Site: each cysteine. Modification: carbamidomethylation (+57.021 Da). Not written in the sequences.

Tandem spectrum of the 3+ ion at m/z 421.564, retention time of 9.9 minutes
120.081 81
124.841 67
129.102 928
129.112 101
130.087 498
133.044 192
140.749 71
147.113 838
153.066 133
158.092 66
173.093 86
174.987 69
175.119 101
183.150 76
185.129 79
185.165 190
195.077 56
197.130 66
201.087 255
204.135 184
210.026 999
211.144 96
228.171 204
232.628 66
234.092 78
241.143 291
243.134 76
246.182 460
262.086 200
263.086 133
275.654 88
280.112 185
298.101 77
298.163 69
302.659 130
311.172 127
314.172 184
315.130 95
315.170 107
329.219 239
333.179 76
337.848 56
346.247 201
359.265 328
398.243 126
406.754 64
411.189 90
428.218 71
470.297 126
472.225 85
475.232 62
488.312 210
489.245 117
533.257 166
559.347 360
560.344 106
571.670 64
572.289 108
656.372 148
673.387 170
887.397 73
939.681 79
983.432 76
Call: KVTCTNAELVK
Match probability: 0.99
Molecular formula: C53H95N15O18S | Theoretical neutral mass: 1261.6700 Da | Matched intensity: 50% | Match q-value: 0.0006 | From protein: Complement C5 (C5, P01031) | Protein's organism: Homo sapiens | Observed mass: 1261.670 Da | Order not fixed by the main ion series: K1-V2
Peaks accounted for: y1-H2O at 129.102; y1 at 147.113; y1-NH3 at 130.087; y2 at 246.182; y5 at 559.347; y3 at 359.265; b3 at 329.219; y4 at 488.312; b2 at 228.171; Imm-C(cam) at 133.044; int(AEL) at 314.172; y6 at 673.387; y6-NH3 at 656.372; y4-H2O at 470.297; b4 at 489.245; b5-H2O at 572.289; b2-NH3 at 211.144; int(NAE) at 315.130; b4-NH3 at 472.225; b8-NH3 at 887.397; int(NAEL) at 428.218

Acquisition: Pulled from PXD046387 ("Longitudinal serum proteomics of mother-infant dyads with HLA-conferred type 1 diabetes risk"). Organism: Homo sapiens. Protein digestion was performed with trypsin. Fragmentation was carried out by HCD, with Q Exactive HF as the instrument.